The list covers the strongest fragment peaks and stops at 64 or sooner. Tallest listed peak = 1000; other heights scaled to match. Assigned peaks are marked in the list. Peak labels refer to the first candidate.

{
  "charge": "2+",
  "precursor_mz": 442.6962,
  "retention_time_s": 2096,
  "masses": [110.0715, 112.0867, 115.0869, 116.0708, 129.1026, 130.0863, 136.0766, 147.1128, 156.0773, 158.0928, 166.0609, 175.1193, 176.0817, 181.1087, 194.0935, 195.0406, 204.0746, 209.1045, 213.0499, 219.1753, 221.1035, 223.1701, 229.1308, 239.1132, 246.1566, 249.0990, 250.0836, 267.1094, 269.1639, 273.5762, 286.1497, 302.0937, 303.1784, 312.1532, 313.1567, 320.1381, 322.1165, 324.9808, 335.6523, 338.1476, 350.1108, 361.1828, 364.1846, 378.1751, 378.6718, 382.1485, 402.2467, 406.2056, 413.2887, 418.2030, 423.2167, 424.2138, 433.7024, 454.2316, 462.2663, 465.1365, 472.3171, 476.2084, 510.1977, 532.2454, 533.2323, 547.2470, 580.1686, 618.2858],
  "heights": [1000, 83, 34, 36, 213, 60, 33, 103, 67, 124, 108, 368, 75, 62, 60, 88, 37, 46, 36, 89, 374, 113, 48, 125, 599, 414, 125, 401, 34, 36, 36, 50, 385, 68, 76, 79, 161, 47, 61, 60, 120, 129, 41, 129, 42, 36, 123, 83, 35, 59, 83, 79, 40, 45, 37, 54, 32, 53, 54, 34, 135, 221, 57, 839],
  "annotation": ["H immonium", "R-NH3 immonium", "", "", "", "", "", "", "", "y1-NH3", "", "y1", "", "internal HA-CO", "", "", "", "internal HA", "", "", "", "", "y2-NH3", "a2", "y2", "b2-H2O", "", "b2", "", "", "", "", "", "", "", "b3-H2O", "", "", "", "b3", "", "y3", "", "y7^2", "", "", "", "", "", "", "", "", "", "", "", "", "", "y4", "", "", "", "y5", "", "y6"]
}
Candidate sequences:
1. EHAADDAR - very strong
PTMs: none
Explained intensity: 56%
Bonds covered: 7 of 7
Precursor neutral mass: 883.378 Da
Order not shown by the fragments: none

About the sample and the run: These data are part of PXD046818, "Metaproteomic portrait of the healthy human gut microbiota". Proteins were cut into peptides with trypsin. Instrument: orbitrap (fragmentation by HCD).